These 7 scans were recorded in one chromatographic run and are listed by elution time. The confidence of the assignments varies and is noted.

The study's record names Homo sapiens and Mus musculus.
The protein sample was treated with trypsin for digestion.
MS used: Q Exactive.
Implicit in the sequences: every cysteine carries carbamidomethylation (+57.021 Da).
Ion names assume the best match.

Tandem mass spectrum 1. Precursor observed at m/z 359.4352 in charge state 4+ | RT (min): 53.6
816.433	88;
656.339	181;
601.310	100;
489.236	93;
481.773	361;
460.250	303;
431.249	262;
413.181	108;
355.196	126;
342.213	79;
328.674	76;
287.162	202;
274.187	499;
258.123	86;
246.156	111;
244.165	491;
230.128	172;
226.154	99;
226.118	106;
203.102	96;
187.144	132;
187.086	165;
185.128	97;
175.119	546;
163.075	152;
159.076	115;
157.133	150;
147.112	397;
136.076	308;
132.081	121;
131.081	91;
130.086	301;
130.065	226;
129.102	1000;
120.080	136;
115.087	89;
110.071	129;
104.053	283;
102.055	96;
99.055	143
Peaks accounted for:
y1-H2O 129.102
y2 244.165
y1 147.112
Y immonium 136.076
y1-NH3 130.086
M immonium 104.053
y5 656.339
y3-H2O 355.196
int PWE 413.181
y2-H2O 226.154
E immonium 102.055
y5^2 328.674
Best hit: MKNYNKPWEPK (confidence 0.90)
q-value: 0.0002 | From protein: ATP synthase F(0) complex subunit 8 (MT-ATP8, P03928) | Residues: 44-54 | Species: Homo sapiens | Order not fixed by the main ion series: M1-K6, P7-E9

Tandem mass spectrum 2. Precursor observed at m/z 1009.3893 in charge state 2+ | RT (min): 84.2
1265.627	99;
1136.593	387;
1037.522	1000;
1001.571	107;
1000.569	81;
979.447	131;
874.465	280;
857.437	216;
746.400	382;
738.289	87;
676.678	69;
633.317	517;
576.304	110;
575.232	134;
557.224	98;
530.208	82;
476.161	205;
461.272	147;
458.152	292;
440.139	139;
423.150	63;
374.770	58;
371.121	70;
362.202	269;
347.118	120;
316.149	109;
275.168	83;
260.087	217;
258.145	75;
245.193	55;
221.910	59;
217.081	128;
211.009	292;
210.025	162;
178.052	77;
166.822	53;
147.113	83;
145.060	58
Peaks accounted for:
b3 316.149
y1 147.113
y2 275.168
y2-NH3 258.145
Best hit: SLDSDESEDEDDDYQQK (confidence 0.55)

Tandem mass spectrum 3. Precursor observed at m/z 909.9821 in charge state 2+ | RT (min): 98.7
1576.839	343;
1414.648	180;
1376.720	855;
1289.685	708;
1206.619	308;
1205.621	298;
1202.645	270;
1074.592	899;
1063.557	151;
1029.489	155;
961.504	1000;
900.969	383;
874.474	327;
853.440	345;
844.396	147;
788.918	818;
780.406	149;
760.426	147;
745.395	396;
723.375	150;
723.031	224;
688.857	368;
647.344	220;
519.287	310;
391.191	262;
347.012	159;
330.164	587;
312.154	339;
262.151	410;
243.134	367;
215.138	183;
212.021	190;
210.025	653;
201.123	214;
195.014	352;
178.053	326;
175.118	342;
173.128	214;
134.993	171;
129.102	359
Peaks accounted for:
y8 961.504
y9 1074.592
y12 1376.720
y14^2 788.918
y11 1289.685
b3 330.164
y2 262.151
y13^2 745.395
prec-H2O^2 900.969
y12^2 688.857
b2 243.134
y15^2 853.440
y14 1576.839
y1 175.118
b3-H2O 312.154
y7 874.474
y4 519.287
y10 1202.645
y3 391.191
y5 647.344
int SL-CO 173.128
int SL 201.123
a2 215.138
y14-NH3^2 780.406
y6 760.426
Best hit: IESLSSQLSNLQKESR (confidence 0.99)
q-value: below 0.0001 | Order not fixed by the main ion series: none

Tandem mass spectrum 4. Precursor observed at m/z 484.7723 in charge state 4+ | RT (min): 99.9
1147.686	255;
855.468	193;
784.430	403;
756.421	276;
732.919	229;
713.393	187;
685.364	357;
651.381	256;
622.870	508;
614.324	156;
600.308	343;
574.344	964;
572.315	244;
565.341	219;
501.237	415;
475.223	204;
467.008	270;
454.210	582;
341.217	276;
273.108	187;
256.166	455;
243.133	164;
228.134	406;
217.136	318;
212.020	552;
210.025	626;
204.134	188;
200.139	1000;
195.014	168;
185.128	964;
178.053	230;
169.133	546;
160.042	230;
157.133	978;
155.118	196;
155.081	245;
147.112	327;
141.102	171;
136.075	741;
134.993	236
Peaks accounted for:
a2 200.139
y11^2 574.344
Y immonium 136.075
y12^2 622.870
b2 228.134
y1 147.112
b3 341.217
y13^2 651.381
y11 1147.686
y14^2 732.919
y11-H2O^2 565.341
Best hit: NILMYGPPGTGKTLFAKK (confidence 0.90)
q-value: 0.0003 | From protein: ATPase family AAA domain-containing protein 3A (ATAD3A, Q9NVI7) | Residues: 347-364 | Species: Homo sapiens | Order not fixed by the main ion series: N1-I2, P8-K17

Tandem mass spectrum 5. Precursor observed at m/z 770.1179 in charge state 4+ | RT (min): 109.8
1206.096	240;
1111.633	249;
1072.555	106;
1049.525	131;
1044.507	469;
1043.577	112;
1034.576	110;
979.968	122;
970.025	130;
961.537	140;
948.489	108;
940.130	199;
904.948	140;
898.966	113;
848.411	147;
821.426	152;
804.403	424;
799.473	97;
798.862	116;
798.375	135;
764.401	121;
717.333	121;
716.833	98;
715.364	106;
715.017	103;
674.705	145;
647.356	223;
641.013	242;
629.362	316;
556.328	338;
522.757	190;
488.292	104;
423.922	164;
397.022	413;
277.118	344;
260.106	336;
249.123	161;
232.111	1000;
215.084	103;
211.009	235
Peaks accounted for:
a2 232.111
y22^3 804.403
y11^2 556.328
b2 260.106
y6 629.362
y11 1111.633
y22^2 1206.096
y25^3 940.130
y8 799.473
Best hit: CVFEMPNENDKLNDMEPSKAVPLNASK (confidence 0.60)

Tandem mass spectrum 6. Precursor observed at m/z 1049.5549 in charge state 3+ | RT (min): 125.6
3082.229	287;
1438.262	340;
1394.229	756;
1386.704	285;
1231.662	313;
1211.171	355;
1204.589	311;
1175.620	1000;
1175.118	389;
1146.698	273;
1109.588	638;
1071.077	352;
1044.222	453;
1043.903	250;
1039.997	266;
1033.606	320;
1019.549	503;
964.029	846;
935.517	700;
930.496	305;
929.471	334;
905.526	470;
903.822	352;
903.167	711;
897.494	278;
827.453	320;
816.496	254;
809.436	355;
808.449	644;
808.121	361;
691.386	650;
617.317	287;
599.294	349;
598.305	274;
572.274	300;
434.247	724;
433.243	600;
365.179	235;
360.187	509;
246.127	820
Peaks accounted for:
y20^2+i 1175.620
y17^2 964.029
y24^2 1394.229
y16^2 935.517
y5 691.386
y19^2 1109.588
b4 360.187
y18-NH3^2 1019.549
y7 905.526
y20^2 1175.118
b9 929.471
y8 1033.606
y21^2 1231.662
b6 572.274
y9 1146.698
Best hit: GSKSPDLLMYQGPPDTAEIIKTLPQKYR (confidence 0.90)
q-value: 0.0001 | From protein: Alpha-ketoglutarate dehydrogenase component 4 (KGD4, P82909) | Residues: 58-85 | Species: Homo sapiens | Order not fixed by the main ion series: G1-S4, P5-D6, Y10-Q11, P13-I19, T22-L23, P24-R28

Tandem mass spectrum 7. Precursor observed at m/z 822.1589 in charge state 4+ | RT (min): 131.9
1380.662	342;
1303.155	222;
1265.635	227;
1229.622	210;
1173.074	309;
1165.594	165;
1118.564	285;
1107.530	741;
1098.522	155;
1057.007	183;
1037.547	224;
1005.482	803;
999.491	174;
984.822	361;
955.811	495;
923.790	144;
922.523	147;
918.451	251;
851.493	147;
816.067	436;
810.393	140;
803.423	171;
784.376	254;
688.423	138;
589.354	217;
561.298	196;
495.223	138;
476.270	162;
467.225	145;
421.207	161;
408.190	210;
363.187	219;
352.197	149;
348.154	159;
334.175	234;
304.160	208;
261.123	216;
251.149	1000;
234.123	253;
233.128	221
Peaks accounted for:
y19-NH3^2 1107.530
y24^3 955.811
y25^3 984.822
y20^2 1173.074
b3 334.175
y9 1037.547
y22^2 1303.155
int PY-CO 233.128
y3 363.187
y5 589.354
int PY 261.123
int PYF 408.190
y21^2 1229.622
y18-NH3^2 1057.007
y10 1165.594
y4 476.270
b4 421.207
int SPY 348.154
y7 851.493
y8 922.523
y6 688.423
int SPYF 495.223
Best hit: GYISPYFINTSKGQKCEFQDAYVLLSEK (confidence 0.90)
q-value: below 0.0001 | Order not fixed by the main ion series: G1-I3, P5-Y6, N9-F18, S26-K28